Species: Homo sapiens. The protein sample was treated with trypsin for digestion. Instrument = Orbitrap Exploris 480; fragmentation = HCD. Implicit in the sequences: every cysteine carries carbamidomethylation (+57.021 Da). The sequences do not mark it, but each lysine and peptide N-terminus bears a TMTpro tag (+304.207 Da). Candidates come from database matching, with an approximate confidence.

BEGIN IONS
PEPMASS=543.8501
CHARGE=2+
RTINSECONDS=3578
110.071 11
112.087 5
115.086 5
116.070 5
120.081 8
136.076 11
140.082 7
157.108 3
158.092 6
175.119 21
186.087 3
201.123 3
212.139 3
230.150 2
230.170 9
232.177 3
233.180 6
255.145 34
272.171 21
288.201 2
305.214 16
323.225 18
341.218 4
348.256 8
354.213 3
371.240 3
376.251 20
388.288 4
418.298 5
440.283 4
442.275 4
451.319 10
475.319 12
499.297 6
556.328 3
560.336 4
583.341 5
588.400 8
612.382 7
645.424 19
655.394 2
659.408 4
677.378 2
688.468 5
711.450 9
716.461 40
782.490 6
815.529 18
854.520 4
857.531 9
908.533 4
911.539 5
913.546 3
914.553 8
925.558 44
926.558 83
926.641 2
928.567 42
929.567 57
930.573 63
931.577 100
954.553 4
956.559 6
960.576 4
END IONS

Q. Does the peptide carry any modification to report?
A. Nope.

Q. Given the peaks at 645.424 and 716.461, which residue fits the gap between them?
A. Spacing 71.037 -> alanine (A), residue mass 71.037.

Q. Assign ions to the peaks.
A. 175.119 y1 +R, 272.171 y2 +P, 371.240 y3 +V, 442.275 y4 +A, 499.297 y5 +G, 612.382 y6 +L, 711.450 y7 +V, 376.251 b1 +A, 475.319 b2 +V, 588.400 b3 +L, 645.424 b4 +G, 716.461 b5 +A, 815.529 b6 +V, 157.108 y1-H2O, 158.092 y1-NH3, 255.145 y2-NH3, 354.213 y3-NH3, 348.256 a1, 688.468 a5, 341.218 internal-VLGA, 112.087 R-NH3 immonium, 305.214 tag ion

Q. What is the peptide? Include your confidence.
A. AVLGAVPR - 99%

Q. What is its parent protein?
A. Alpha-N-acetylglucosaminidase (NAGLU, P54802), residues 368 to 375.

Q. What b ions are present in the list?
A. b1, b2, b3, b4, b5 and b6.

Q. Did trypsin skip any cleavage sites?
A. The peptide contains none.

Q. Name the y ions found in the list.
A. y1, y2, y3, y4, y5, y6 and y7.